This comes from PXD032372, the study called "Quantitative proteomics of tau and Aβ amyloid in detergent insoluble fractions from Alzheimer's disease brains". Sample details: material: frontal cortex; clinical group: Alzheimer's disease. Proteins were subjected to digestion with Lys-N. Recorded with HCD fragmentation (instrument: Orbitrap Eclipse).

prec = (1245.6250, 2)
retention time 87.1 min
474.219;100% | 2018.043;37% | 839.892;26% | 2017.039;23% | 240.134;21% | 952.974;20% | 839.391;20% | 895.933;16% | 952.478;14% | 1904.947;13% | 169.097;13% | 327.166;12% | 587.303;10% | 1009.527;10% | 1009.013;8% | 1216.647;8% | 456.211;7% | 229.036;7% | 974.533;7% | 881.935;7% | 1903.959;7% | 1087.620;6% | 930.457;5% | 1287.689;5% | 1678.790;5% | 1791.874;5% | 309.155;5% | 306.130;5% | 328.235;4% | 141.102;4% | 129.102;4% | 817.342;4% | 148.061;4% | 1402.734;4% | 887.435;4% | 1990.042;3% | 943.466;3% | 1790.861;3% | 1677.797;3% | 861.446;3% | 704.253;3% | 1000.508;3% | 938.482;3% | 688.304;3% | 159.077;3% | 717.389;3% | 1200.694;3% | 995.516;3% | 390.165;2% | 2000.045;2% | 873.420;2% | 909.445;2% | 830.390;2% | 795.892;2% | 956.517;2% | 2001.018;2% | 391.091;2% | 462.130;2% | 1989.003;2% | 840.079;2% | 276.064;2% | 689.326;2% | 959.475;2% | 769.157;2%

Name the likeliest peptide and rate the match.
KAKPYEGSILEADC(+57.02)DILIPAASE
ID confidence: near certain

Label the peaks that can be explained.
PA-CO internal = 141.102; y1 = 148.061; AS internal = 159.077; PA internal = 169.097; PAA internal = 240.134; DC(+57.02) internal = 276.064; y3 = 306.130; PAAS internal = 327.166; b3 = 328.235; PYE internal = 390.165; DC(+57.02)D internal = 391.091; y5-H2O = 456.211; ADC(+57.02)D internal = 462.130; y5 = 474.219; y6 = 587.303; b6 = 717.389; b15-H2O++ = 830.390; b15++ = 839.391; b15++ isotope = 839.892; b8 = 861.446; b16-NH3++ = 887.435; b16++ = 895.933; b17-H2O++ = 943.466; b17++ = 952.478; b17++ isotope = 952.974; b9-H2O = 956.517; b9 = 974.533; b18-NH3++ = 1000.508; b18++ = 1009.013; b10 = 1087.620; b11 = 1216.647; b12 = 1287.689; b13 = 1402.734; b15 = 1677.797; b15 isotope = 1678.790; b16 = 1790.861; b16 isotope = 1791.874; b17 = 1903.959; b17 isotope = 1904.947; b18 = 2017.039; b18 isotope = 2018.043

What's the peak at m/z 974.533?
The m/z 974.533 peak is b9, meaning the first 9 residues (KAKPYEGSI), charge 1+.

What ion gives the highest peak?
The peak at m/z 474.219 is assigned to y5, which represents the last 5 residues (PAASE), charge 1+.